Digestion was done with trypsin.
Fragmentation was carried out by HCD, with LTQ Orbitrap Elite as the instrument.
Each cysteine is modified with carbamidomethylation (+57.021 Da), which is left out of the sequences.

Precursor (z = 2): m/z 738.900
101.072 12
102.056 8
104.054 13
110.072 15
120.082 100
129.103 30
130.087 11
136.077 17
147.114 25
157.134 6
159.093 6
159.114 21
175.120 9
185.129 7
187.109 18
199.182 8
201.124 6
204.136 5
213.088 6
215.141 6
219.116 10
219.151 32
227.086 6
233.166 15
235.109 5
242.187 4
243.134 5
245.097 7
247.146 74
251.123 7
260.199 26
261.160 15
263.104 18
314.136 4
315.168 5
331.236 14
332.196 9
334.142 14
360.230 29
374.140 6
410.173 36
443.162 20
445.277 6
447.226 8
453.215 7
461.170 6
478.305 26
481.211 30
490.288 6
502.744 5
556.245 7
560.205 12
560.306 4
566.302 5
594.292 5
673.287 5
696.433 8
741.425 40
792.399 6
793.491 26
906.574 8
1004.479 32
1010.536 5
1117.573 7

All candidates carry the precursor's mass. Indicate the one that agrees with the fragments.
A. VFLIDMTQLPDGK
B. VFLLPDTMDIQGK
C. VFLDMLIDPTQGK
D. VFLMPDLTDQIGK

Select B (VFLLPDTMDIQGK). Series b and y, matched ions: 7 for A, 11 for B, 6 for C and 7 for D.

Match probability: 90%
Identified fragments:
y1 +K	147.114
y2 +G	204.136
y3 +Q	332.196
y4 +I	445.277
y5 +D	560.306
y7 +TM	792.399
y9 +PD	1004.479
y9^2+	502.744
y10 +L	1117.573
b2 +VF	247.146
b3 +L	360.230
y1-H2O	129.103
y1-NH3	130.087
y2-NH3	187.109
y3-NH3	315.168
a2	219.151
internal-PD	213.088
internal-FL-CO	233.166
internal-FL	261.160
internal-PDT	314.136
internal-PDTMD	560.205
internal-PDTMDI	673.287
imm Q	101.072
imm M	104.054
imm F	120.082